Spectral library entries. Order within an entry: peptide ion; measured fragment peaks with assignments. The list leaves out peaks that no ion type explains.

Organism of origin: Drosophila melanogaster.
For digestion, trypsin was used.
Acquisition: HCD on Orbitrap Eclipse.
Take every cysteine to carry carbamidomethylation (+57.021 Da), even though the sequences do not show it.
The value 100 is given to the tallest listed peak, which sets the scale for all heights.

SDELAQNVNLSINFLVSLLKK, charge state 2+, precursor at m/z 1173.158
183.11/5 (int. LS-H2O)
200.10/12 (int. AQ)
201.12/6 (int. LS)
203.07/39 (b2)
214.12/10 (int. NV)
243.13/10 (int. EL)
245.08/7 (int. DE)
275.21/11 (y2)
313.19/6 (int. LAQ)
314.15/7 (int. AQN)
332.11/88 (b3)
342.18/9 (int. QNV)
358.16/7 (int. DEL)
375.20/15 (int. INF)
388.29/10 (y3)
417.20/9 (a4)
445.19/41 (b4)
488.23/11 (a5)
498.22/15 (b5-H2O)
501.38/10 (y4)
516.23/29 (b5)
588.41/45 (y5)
644.29/11 (b6)
687.48/25 (y6)
740.32/8 (b7-H2O)
741.30/14 (b7-NH3)
758.33/15 (b7)
800.56/13 (y7)
840.37/12 (b8-NH3)
857.40/25 (b8)
947.63/16 (y8)
1061.67/33 (y9)
1084.52/9 (b10)
1261.78/82 (y11)
1374.87/42 (y12)
1471.90/11 (y13-NH3)
1488.91/100 (y13)
1587.98/38 (y14)
1702.02/51 (y15)
1813.05/18 (y16-NH3)
1901.11/12 (y17)
P(correct): 0.99

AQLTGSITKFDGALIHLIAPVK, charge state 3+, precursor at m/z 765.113
183.08/35 (b2-NH3)
200.10/100 (b2)
313.19/22 (b3)
343.23/47 (y3)
389.25/15 (y7^2)
414.27/33 (y4)
527.36/20 (y5)
640.44/24 (y6)
698.75/15 (y20^3)
777.50/44 (y7)
811.98/15 (y15^2)
883.99/13 (b17^2)
890.58/18 (y8)
976.05/16 (b19^2)
991.08/56 (y19^2)
1047.62/48 (y20^2)
1131.72/18 (y11)
1246.75/20 (y12)
1290.67/16 (b13)
1393.82/37 (y13)
P(correct): 0.99